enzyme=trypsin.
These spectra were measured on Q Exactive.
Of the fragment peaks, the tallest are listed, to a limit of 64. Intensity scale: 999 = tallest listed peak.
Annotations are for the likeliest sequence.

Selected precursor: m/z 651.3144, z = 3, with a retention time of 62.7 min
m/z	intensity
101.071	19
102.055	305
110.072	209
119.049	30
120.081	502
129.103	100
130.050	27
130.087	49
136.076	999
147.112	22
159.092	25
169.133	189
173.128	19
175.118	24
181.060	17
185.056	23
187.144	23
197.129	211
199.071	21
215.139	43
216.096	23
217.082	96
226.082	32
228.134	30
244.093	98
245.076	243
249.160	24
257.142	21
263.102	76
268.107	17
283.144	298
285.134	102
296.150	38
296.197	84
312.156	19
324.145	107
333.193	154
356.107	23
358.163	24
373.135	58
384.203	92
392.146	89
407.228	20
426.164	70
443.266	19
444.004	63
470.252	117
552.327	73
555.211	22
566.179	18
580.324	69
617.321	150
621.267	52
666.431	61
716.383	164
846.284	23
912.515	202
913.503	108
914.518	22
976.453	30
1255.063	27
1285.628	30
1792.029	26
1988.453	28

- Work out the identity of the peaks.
    147.112 y1 +K
  333.193 y2 +W
  470.252 y3 +H
  617.321 y4 +F
  716.383 y5 +V
  912.515 y7 +PV
  426.164 b3 +YFD
  555.211 b4 +E
  129.103 y1-H2O
  130.087 y1-NH3
  283.144 a2
  169.133 PV-CO internal
  197.129 PV internal
  216.096 NE-CO internal
  217.082 DE-CO internal
  226.082 NE-H2O internal
  228.134 IN internal
  244.093 NE internal
  245.076 DE internal
  257.142 FH-CO internal
  263.102 FD internal
  285.134 FH internal
  296.150 HW-CO internal
  296.197 PVV internal
  324.145 HW internal
  358.163 DEI internal
  373.135 NEE internal
  384.203 VFH internal
  392.146 FDE internal
  443.266 PVVF internal
  580.324 PVVFH internal
  102.055 imm E
  110.072 imm H
  120.081 imm F
  136.076 imm Y
  159.092 imm W

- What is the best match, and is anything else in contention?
  1. YFDEINEEPVVFHWK, 99%

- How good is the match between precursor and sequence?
  The calculated m/z equals 651.3123; accordingly, the error equals +3.2 ppm.

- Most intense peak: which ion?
  Ion: imm Y. m/z: 136.076. Corresponds to the immonium ion of tyrosine.